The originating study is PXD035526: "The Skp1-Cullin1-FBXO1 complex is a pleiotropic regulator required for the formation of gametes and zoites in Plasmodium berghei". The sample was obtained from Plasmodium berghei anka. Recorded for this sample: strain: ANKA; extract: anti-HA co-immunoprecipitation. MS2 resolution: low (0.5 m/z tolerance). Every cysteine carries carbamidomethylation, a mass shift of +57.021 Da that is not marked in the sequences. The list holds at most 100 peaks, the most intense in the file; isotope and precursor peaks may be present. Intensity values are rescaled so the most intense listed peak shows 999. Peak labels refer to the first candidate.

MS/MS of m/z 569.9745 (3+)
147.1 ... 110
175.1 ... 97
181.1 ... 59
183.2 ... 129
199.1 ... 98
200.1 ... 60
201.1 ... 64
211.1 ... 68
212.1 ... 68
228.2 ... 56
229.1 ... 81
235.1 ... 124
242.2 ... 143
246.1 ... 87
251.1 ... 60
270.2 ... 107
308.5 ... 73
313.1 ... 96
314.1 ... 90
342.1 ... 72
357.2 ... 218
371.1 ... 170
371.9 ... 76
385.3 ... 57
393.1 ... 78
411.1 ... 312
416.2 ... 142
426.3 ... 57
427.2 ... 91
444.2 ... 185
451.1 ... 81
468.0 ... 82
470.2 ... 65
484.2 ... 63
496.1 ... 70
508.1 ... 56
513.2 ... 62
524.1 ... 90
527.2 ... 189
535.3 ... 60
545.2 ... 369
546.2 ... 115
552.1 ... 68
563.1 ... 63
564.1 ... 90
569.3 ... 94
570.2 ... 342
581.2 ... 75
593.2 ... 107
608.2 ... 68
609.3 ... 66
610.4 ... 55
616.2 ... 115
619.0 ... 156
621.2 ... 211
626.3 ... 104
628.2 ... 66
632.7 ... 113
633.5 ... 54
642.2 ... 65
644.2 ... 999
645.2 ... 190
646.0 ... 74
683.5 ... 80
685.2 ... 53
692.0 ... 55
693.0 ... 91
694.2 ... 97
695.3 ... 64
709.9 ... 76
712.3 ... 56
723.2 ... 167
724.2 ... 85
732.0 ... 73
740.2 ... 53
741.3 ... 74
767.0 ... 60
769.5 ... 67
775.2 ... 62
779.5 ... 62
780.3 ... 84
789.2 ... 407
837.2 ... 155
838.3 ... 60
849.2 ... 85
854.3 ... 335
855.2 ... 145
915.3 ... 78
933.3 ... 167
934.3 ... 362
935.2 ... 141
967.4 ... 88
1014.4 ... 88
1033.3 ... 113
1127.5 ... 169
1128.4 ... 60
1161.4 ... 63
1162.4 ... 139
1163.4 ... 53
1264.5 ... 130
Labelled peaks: 644.2 (b6), 789.2 (b14²⁺), 545.2 (b5), 854.3 (y7), 645.2 (b6+i), 527.2 (b5-H2O), 444.2 (y4), 371.1 (b7²⁺), 1127.5 (b10), 855.2 (y7+i), 416.2 (b4), 1264.5 (b11), 546.2 (b5+i), 616.2 (a6), 632.7 (b11²⁺), 626.3 (b6-H2O), 175.1 (b2), 694.2 (y6), 967.4 (y8), 1014.4 (b9), 246.1 (y2), 581.2 (y5), 741.3 (b7), 732.0 (b13²⁺), 484.2 (y8²⁺), 563.1 (y5-H2O), 1128.4 (b10+i)
Top hit: SSLKEVPLCIHPTNL
Posterior probability: 0.99
Runners-up: none in contention
Mods: only the fixed ones
Elemental formula: C75H126N20O23S
Theoretical neutral mass: 1706.9025 Da
Explained intensity: 40%